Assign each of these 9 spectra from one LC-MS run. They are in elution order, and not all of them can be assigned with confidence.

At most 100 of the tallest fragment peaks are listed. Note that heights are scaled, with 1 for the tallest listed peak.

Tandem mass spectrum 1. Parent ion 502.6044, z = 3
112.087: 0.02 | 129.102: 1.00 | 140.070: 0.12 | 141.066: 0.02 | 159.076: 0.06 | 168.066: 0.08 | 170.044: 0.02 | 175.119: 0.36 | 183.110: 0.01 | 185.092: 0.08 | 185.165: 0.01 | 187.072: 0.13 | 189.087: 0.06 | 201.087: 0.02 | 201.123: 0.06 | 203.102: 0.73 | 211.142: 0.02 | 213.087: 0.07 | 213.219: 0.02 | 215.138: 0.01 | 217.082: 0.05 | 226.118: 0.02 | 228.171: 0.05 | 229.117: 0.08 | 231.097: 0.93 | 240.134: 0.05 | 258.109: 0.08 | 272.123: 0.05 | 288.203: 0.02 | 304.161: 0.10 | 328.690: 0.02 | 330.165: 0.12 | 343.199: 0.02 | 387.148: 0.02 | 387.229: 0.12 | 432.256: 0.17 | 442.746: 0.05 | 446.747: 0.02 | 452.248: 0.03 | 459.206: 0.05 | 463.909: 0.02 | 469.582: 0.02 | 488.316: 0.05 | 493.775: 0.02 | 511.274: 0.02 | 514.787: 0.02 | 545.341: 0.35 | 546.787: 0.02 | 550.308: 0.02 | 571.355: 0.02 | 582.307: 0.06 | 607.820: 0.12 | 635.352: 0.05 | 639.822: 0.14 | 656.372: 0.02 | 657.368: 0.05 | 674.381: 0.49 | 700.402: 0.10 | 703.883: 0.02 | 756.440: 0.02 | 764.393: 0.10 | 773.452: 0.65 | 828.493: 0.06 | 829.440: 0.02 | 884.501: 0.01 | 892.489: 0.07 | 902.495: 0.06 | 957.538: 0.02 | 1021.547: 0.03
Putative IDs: {"VKDAAEKEM[+15.9949]SLIR": "probable"}
Elemental formula: C63H112N18O22S
Fragment ions:
mz,ion
175.12,y(1)
639.82,y(11) 2+
607.82,y(11)-CH4SO 2+
764.39,y(6)
700.40,y(6)-CH4SO
892.49,y(7)
582.31,y(10) 2+
828.49,y(7)-CH4SO
228.17,b(2)
488.32,y(4)
635.35,y(5)
1021.55,y(8)
288.20,y(2)
571.36,y(5)-CH4SO
957.54,y(8)-CH4SO
469.58,y(12) 3+
112.09,immonium R-NH3
546.79,y(9) 2+
446.75,y(7) 2+
550.31,y(10)-CH4SO 2+
211.14,b(2)-NH3
514.79,y(9)-CH4SO 2+
511.27,y(8) 2+
343.20,b(3)

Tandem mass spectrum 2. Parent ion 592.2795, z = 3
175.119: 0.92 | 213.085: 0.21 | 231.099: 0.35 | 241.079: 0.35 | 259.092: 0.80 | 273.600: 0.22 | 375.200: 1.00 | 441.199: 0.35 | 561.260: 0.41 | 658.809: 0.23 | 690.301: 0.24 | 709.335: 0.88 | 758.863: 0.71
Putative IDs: {"EEVTAQRAEAEADAER": "probable"}
Elemental formula: C70H115N23O31
Fragment ions:
mz,ion
375.20,y(3)
175.12,y(1)
709.34,y(13) 2+
259.09,b(2)
758.86,y(14) 2+
561.26,y(5)
241.08,b(2)-H2O
231.10,a(2)
441.20,b(4)-H2O
690.30,y(6)
658.81,y(12) 2+

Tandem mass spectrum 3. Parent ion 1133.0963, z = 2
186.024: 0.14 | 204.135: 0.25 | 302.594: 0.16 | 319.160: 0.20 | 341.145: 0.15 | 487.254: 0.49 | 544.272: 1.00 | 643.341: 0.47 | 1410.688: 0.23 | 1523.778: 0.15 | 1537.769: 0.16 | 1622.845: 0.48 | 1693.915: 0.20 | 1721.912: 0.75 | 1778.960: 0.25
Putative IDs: {"ANGSQVTVGVRPEDIVVGPADGK": "probable"}
Elemental formula: C96H161N29O34
Fragment ions:
mz,ion
544.27,y(6)
1721.91,b(17)
487.25,y(5)
1622.85,b(16)
643.34,y(7)
1778.96,b(18)
204.14,y(2)
1410.69,b(14)
319.16,y(3)
1693.92,a(17)
341.15,internal GPAD
1523.78,b(15)

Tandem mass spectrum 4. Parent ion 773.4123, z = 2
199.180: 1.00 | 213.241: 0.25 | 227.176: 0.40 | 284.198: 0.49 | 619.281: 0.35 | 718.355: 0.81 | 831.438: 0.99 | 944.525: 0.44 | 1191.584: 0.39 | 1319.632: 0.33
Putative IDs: {"IIGERTSAAMQAAAR": "uncertain"}
Fragment ions:
mz,ion
199.18,a(2)
718.36,y(7)
284.20,b(3)
227.18,b(2)
1319.63,y(13)

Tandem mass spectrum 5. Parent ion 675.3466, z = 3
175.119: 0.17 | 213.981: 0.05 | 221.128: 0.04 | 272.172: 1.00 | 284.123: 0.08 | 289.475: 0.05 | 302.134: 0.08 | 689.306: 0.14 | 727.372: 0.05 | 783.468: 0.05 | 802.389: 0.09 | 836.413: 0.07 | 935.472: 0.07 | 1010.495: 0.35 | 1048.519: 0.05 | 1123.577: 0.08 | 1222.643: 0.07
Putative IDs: {"SSLRPGEPADIVLC[+57.0215]AADPR": "probable"}
Elemental formula: C85H142N26O29S
Fragment ions:
mz,ion
272.17,y(2)
1010.50,b(10)
175.12,y(1)
689.31,y(6)
802.39,y(7)
284.12,internal PGE
1123.58,b(11)
1222.64,b(12)
727.37,b(7)

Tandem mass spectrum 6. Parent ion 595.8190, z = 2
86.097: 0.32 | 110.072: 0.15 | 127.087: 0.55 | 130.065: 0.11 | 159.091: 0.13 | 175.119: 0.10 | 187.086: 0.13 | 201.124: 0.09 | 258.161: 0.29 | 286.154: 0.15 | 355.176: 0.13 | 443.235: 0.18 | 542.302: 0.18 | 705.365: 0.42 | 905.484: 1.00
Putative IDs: {"VWSLYVPNGR": "secure"}
Elemental formula: C56H83N15O14
Fragment ions:
mz,ion
905.48,y(8)
705.37,y(6)
86.10,immonium L/I
258.16,a(2)
542.30,y(5)
443.24,y(4)
286.15,b(2)
159.09,immonium W
355.18,b(3)-H2O
175.12,y(1)
201.12,internal SL

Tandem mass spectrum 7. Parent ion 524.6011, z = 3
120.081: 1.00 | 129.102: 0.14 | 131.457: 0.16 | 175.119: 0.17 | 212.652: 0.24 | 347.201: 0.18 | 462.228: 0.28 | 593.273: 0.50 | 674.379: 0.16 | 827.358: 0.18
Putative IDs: {"KIGDLFASFMDTAR": "probable"}
Elemental formula: C70H110N18O21S
Fragment ions:
mz,ion
120.08,immonium F
593.27,y(5)
462.23,y(4)
827.36,y(7)
347.20,y(3)
175.12,y(1)
674.38,b(6)

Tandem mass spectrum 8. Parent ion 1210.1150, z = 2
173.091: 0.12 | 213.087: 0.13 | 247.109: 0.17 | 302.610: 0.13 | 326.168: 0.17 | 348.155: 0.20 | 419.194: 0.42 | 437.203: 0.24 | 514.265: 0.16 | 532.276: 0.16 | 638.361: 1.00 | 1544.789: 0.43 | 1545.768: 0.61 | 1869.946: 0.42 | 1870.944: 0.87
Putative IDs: {"ATYTLPDLPYDFAALEPHISGK": "uncertain"}
Fragment ions:
mz,ion
638.36,y(6)
1870.94,y(17) isotope
1544.79,y(14)
419.19,b(4)-H2O
1869.95,y(17)
437.20,b(4)
326.17,internal LPD
532.28,b(5)-H2O
213.09,internal PD
173.09,b(2)

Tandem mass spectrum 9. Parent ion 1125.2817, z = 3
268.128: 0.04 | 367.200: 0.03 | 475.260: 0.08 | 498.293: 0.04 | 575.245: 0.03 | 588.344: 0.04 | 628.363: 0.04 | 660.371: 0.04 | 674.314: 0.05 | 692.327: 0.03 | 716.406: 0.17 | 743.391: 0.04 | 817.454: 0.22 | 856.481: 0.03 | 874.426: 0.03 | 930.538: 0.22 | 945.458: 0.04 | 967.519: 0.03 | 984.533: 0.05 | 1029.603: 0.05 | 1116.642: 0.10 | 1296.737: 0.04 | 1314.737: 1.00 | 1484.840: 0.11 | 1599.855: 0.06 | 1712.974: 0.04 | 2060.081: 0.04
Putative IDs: {"VAGTSEFVTAIQLDTKLDGIPTSVLTGALTQAR": "probable"}
Elemental formula: C148H249N39O50
Fragment ions:
mz,ion
1314.74,y(13)
817.45,y(8)
930.54,y(9)
716.41,y(7)
1484.84,y(15)
1116.64,y(11)
475.26,y(4)
1599.86,y(16)
674.31,b(7)-H2O
1029.60,y(10)
1296.74,y(13)-H2O
2060.08,b(20)
945.46,b(10)-H2O
498.29,internal PTSVL
1712.97,y(17)
588.34,y(5)
874.43,b(9)-H2O
692.33,b(7)

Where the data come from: Organism(s): Microbacterium sp. Shotgun proteomics of the bacterium Microbacterium sp. Viu2A exposed to 10 µM uranyl nitrate versus an unexposed control. Cells were sampled 30 min, 4 h and 24 h after exposure, and proteins were identified against a database derived from the strain's complete genome. The sample: strain: Viu2A. Protease for the digest: trypsin. The instrument in this experiment was Q Exactive HF.